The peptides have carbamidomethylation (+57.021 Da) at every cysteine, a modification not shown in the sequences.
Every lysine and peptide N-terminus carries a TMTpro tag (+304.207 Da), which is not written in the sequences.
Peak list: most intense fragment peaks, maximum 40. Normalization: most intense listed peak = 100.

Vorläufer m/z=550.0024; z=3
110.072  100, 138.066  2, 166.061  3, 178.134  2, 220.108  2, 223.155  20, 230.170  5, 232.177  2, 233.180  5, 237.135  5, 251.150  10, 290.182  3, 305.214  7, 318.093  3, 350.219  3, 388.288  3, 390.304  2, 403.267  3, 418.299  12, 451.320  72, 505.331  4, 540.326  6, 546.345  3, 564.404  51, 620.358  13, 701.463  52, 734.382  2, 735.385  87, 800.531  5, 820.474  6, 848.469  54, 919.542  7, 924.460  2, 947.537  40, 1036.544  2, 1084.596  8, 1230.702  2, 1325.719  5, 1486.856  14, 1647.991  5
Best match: LSDDLVHIK
Posterior probability: 99%
Molecular formula: C62[13C]14H128N14[15N]4O21
Cleavages seen: 8 of 8
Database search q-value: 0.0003
Protein match: Cytoskeleton-associated protein 4 (CKAP4, A0A9F2QY41)
Protein positions: 334-342
Taxon: Python bivittatus
Neutral mass: 1646.985 Da
Residues the ladder does not order: none
Interpreted peaks:
110.072  100 = immonium H, 138.066  2 = ?, 166.061  3 = ?, 178.134  2 = ?, 220.108  2 = ?, 223.155  20 = internal-HI-CO, 230.170  5 = ?, 232.177  2 = ?, 233.180  5 = ?, 237.135  5 = internal-VH, 251.150  10 = internal-HI, 290.182  3 = ?, 305.214  7 = whole tag, 318.093  3 = internal-SDD, 350.219  3 = internal-LVH, 388.288  3 = ?, 390.304  2 = a1, 403.267  3 = ?, 418.299  12 = b1, 451.320  72 = y1, 505.331  4 = b2, 540.326  6 = ?, 546.345  3 = ?, 564.404  51 = y2, 620.358  13 = b3, 701.463  52 = y3, 734.382  2 = ?, 735.385  87 = b4, 800.531  5 = y4, 820.474  6 = a5, 848.469  54 = b5, 919.542  7 = a6, 924.460  2 = ?, 947.537  40 = b6, 1036.544  2 = ?, 1084.596  8 = b7, 1230.702  2 = y8, 1325.719  5 = ?, 1486.856  14 = ?, 1647.991  5 = precursor

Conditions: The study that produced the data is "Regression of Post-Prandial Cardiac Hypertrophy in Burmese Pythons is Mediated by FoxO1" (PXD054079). Sample organism: Python bivittatus. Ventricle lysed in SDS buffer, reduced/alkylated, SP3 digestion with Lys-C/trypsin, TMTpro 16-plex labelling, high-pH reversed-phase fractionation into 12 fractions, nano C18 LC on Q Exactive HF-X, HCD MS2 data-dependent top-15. The sample: material: heart ventricle tissue; mixed: pooled feeding timepoints (TMT multiplex). Digested with trypsin. Source instrument: Q Exactive HF-X. The peak lists were processed by MaxQuant, which moves fragments of known charge to their 1+ m/z.